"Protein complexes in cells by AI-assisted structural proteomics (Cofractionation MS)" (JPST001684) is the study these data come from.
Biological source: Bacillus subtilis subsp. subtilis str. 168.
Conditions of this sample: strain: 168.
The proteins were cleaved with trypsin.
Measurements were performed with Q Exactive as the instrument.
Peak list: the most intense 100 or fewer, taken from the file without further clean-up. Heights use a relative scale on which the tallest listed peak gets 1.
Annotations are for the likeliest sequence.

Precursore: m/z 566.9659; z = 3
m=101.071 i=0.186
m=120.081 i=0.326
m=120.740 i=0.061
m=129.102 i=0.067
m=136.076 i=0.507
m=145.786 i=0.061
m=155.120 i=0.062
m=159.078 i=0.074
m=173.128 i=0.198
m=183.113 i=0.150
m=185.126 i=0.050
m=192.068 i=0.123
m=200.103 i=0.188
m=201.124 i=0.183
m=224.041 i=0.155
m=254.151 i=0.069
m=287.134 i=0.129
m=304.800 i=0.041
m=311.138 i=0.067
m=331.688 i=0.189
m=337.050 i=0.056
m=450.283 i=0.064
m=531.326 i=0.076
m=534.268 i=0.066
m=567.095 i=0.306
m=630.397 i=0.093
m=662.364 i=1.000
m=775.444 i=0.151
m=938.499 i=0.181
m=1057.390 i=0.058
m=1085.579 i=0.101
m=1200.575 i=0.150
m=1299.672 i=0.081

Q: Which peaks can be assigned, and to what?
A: 450.283 y3 +RFK | 662.364 y5 +PD | 331.688 y5²⁺ | 775.444 y6 +I | 938.499 y7 +Y | 1085.579 y8 +F | 1299.672 y10 +VD | 201.124 b2 +LS | 129.102 y1-H2O | 183.113 b2-H2O | 254.151 b3-H2O | 173.128 a2 | 159.078 internal SA | 200.103 internal AQ | 287.134 internal SAQ | 311.138 internal FY | 101.071 imm. Q | 120.081 imm. F | 136.076 imm. Y

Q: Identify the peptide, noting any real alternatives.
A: LSAQVDFYIPDRFK
Estimated confidence: very high, 99%

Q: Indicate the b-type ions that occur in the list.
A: b2.

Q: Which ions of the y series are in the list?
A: y3, y5, y6, y7, y8 and y10.

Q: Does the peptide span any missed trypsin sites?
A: 1 altogether: after R12.

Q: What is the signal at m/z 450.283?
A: The ion at m/z 450.283 is y3, corresponding to the last 3 residues (RFK), charge 1+.